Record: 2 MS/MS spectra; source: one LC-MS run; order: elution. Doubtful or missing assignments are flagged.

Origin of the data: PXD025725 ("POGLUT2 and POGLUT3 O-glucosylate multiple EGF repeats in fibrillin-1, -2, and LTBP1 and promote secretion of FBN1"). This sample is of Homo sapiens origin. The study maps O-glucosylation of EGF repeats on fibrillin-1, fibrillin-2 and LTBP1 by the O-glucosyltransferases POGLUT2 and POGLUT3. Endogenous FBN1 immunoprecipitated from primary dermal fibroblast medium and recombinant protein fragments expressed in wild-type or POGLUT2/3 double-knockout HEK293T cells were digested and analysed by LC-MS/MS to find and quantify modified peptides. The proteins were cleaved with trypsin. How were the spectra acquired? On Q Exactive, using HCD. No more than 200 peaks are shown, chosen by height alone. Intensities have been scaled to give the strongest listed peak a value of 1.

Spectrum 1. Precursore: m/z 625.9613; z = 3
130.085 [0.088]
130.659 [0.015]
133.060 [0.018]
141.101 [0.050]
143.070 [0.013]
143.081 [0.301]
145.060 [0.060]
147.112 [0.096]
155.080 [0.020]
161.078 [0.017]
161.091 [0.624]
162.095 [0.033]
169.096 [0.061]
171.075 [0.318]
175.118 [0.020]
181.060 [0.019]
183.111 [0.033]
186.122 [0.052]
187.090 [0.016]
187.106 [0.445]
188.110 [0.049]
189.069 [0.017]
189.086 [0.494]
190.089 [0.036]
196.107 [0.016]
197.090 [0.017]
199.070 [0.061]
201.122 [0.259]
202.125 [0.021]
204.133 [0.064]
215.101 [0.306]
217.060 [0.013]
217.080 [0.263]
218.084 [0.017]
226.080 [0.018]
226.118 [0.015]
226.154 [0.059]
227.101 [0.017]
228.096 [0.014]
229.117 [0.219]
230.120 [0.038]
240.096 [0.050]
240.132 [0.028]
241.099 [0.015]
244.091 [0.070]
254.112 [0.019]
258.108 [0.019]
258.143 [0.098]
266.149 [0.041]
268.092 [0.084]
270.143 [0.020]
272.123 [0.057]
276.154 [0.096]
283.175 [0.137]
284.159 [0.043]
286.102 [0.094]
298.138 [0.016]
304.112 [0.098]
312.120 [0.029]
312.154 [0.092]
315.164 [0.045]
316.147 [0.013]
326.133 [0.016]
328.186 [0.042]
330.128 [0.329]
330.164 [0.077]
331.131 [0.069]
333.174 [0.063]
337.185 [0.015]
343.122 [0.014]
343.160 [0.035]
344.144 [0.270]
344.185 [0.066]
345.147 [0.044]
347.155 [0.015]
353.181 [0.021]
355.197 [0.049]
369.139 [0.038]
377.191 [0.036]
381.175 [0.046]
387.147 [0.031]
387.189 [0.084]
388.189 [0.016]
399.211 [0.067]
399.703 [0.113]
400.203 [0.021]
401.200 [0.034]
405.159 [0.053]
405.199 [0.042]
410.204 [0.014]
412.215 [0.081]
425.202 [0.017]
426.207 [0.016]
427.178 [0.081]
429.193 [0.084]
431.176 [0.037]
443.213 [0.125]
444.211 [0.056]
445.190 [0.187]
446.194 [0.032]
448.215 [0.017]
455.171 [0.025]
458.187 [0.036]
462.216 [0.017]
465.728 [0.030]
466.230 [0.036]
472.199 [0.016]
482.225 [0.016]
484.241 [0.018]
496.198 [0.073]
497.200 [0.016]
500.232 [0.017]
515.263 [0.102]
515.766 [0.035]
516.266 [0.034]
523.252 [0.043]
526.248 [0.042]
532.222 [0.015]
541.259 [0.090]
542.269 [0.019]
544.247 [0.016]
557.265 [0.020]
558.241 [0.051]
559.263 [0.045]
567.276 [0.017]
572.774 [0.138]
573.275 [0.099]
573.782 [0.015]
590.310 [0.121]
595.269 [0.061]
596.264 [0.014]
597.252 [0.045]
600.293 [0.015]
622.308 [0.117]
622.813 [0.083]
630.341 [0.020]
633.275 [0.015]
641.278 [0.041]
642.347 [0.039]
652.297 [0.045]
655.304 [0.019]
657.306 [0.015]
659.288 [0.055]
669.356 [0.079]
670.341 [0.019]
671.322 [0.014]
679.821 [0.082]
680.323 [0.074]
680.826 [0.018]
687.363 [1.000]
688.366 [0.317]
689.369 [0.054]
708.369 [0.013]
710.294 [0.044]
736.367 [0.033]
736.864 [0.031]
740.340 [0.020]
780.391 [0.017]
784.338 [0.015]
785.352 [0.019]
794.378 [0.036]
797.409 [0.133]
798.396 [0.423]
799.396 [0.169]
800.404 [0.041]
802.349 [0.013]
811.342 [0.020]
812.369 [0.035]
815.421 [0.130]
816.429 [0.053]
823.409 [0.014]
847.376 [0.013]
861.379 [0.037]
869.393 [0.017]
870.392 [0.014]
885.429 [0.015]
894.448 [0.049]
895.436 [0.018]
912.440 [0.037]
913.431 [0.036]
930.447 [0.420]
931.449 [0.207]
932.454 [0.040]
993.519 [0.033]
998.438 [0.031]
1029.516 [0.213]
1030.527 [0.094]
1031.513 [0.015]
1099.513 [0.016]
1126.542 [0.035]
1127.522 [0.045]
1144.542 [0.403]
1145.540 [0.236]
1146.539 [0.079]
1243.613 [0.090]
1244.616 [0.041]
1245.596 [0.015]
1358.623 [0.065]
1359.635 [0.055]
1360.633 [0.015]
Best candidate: TSTDLDVDVDQPK[+57.0215]EEK
Certainty: moderate
Competing matches: -
Annotation: 147.112: y1 | 276.154: y2 | 405.199: y3 | 590.310: y4 | 687.363: y5 | 344.185: y5²⁺ | 815.421: y6 | 930.447: y7 | 465.728: y7²⁺ | 1029.516: y8 | 515.263: y8²⁺ | 1144.542: y9 | 572.774: y9²⁺ | 1243.613: y10 | 622.308: y10²⁺ | 679.821: y11²⁺ | 736.367: y12²⁺ | 189.086: b2 | 405.159: b4 | 633.275: b6 | 130.085: y1-NH3 | 258.143: y2-H2O | 387.189: y3-H2O | 669.356: y5-H2O | 670.341: y5-NH3 | 797.409: y6-H2O | 798.396: y6-NH3 | 399.211: y6-H2O²⁺ | 399.703: y6-NH3²⁺ | 912.440: y7-H2O | 1126.542: y9-H2O | 1127.522: y9-NH3 | 171.075: b2-H2O | 272.123: b3-H2O | 387.147: b4-H2O | 500.232: b5-H2O | 161.091: a2 | 187.106: DV-CO internal | 199.070: TD-H2O internal | 201.122: DL-CO internal | 215.101: DV internal | 217.080: TD internal | 226.118: QP internal | 229.117: DL internal | 244.091: DQ internal | 283.175: PK[+57.0215] internal | 286.102: STD-H2O internal | 304.112: STD internal | 312.154: TDL-H2O internal | 315.164: K[+57.0215]E internal | 328.186: LDV internal | 330.128: DVD internal | 330.164: TDL internal | 343.160: VDQ internal | 344.144: DLD internal | 412.215: PK[+57.0215]E internal | 429.193: DVDV internal | 443.213: DLDV internal | 445.190: TDLD internal | 458.187: DVDQ internal | 541.259: PK[+57.0215]EE internal | 162.095: a2 M+1 | 188.110: DV-CO internal M+1 | 190.089: b2 M+1 | 202.125: DL-CO internal M+1 | 218.084: TD internal M+1 | 230.120: DL internal M+1 | 331.131: DVD internal M+1 | 345.147: DLD internal M+1 | 388.189: y3-H2O M+1 | 400.203: y6-NH3²⁺ M+1 | 446.194: TDLD internal M+1 | 466.230: y7²⁺ M+1 | 515.766: y8²⁺ M+1 | 516.266: y8²⁺ M+2 | 573.275: y9²⁺ M+1 | 573.782: y9²⁺ M+2 | 622.813: y10²⁺ M+1 | 680.323: y11²⁺ M+1 | 680.826: y11²⁺ M+2 | 688.366: y5 M+1 | 689.369: y5 M+2 | 736.864: y12²⁺ M+1 | 799.396: y6-NH3 M+1 | 800.404: y6-NH3 M+2 | 816.429: y6 M+1 | 931.449: y7 M+1 | 932.454: y7 M+2 | 1030.527: y8 M+1 | 1145.540: y9 M+1 | 1146.539: y9 M+2 | 1244.616: y10 M+1

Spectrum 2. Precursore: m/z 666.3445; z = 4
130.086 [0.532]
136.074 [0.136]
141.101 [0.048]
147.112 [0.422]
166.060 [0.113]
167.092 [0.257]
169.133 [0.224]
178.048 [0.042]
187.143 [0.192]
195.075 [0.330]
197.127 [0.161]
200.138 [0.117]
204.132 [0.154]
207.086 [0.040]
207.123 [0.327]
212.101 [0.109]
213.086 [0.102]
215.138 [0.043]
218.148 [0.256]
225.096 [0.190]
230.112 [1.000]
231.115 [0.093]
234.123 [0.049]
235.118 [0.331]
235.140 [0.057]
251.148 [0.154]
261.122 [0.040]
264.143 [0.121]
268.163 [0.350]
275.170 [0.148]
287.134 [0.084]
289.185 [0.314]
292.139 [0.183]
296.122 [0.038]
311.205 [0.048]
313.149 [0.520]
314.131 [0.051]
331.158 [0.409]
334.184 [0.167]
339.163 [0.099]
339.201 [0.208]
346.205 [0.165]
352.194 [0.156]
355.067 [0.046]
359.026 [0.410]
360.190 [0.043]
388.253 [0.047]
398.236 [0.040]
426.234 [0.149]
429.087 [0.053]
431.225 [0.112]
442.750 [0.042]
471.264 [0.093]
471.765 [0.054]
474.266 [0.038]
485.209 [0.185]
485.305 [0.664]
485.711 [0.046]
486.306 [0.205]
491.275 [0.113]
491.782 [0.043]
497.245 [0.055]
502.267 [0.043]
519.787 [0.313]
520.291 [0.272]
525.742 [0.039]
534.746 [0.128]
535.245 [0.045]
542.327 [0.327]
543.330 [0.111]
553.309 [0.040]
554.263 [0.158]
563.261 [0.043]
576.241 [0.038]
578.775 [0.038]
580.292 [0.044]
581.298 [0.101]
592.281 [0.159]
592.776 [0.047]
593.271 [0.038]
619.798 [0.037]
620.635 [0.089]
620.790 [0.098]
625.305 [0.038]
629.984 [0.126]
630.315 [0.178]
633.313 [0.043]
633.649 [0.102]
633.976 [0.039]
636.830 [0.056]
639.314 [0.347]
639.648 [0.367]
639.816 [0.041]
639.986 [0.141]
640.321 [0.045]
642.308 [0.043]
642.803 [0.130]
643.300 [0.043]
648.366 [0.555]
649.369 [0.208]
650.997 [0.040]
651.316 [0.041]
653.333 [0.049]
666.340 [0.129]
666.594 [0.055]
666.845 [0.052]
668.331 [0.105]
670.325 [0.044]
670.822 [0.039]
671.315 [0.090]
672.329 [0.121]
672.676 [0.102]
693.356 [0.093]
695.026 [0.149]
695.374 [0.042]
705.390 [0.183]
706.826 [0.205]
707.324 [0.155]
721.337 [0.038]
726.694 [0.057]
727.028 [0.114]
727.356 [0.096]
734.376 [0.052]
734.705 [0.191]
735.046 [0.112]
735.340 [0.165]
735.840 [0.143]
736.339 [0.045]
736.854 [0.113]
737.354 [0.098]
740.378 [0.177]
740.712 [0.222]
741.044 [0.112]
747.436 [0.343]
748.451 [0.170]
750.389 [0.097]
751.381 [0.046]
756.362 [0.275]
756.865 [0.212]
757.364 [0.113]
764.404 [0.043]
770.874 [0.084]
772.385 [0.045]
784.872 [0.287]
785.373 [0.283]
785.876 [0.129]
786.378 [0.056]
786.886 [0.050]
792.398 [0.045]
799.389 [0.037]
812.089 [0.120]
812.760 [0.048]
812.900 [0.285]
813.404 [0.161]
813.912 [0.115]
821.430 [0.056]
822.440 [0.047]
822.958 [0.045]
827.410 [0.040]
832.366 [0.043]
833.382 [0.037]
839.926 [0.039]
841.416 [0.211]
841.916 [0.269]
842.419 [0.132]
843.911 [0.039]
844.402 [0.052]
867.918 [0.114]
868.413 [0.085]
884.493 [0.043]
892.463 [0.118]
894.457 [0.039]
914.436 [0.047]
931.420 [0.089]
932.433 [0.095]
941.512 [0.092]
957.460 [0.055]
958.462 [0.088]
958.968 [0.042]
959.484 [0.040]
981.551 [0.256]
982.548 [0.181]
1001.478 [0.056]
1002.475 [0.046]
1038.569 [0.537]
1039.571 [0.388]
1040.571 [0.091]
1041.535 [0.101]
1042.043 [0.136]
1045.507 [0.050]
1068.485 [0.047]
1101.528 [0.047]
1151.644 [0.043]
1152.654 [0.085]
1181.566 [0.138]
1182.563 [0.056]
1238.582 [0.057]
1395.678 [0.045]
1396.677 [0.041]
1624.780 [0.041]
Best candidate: TQTIHSTYSHQQVIPH[+57.0215]VYPVAAK
Certainty: high
Competing matches: -
Annotation: 147.112: y1 | 218.148: y2 | 289.185: y3 | 388.253: y4 | 485.305: y5 | 648.366: y6 | 747.436: y7 | 941.512: y8 | 471.264: y8²⁺ | 1038.569: y9 | 519.787: y9²⁺ | 1151.644: y10 | 1041.535: y18²⁺ | 740.378: y19³⁺ | 230.112: b2 | 331.158: b3 | 581.298: b5 | 668.331: b6 | 932.433: b8 | 578.775: b10²⁺ | 642.803: b11²⁺ | 706.826: b12²⁺ | 756.362: b13²⁺ | 1624.780: b14 | 812.900: b14²⁺ | 958.462: b16²⁺ | 639.314: b16³⁺ | 672.329: b17³⁺ | 726.694: b18³⁺ | 130.086: y1-NH3 | 200.138: y2-H2O | 212.101: b2-H2O | 213.086: b2-NH3 | 313.149: b3-H2O | 314.131: b3-NH3 | 426.234: b4-H2O | 914.436: b8-H2O | 553.309: a5 | 666.340: prec⁴⁺ | 169.133: PV-CO internal | 187.143: TI-CO internal | 197.127: PV internal | 207.086: HS-H2O internal | 215.138: TI internal | 225.096: HS internal | 251.148: IH internal | 261.122: YP internal | 264.143: PH[+57.0215]-CO internal | 268.163: PVA internal | 292.139: PH[+57.0215] internal | 334.184: TIH-H2O internal | 339.201: PVAA internal | 352.194: TIH internal | 360.190: VYP internal | 431.225: YPVA internal | 651.316: PH[+57.0215]VYP internal | 750.389: PH[+57.0215]VYPV internal | 136.074: immonium Y | 231.115: b2 M+1 | 471.765: y8²⁺ M+1 | 486.306: y5 M+1 | 520.291: y9²⁺ M+1 | 639.648: b16³⁺ M+1 | 639.986: b16³⁺ M+2 | 640.321: b16³⁺ M+3 | 643.300: b11²⁺ M+1 | 649.369: y6 M+1 | 666.594: prec⁴⁺ M+1 | 666.845: prec⁴⁺ M+2 | 707.324: b12²⁺ M+1 | 727.028: b18³⁺ M+1 | 727.356: b18³⁺ M+2 | 740.712: y19³⁺ M+1 | 741.044: y19³⁺ M+2 | 756.865: b13²⁺ M+1 | 757.364: b13²⁺ M+2 | 813.404: b14²⁺ M+1 | 813.912: b14²⁺ M+2 | 958.968: b16²⁺ M+1 | 1039.571: y9 M+1 | 1040.571: y9 M+2 | 1042.043: y18²⁺ M+1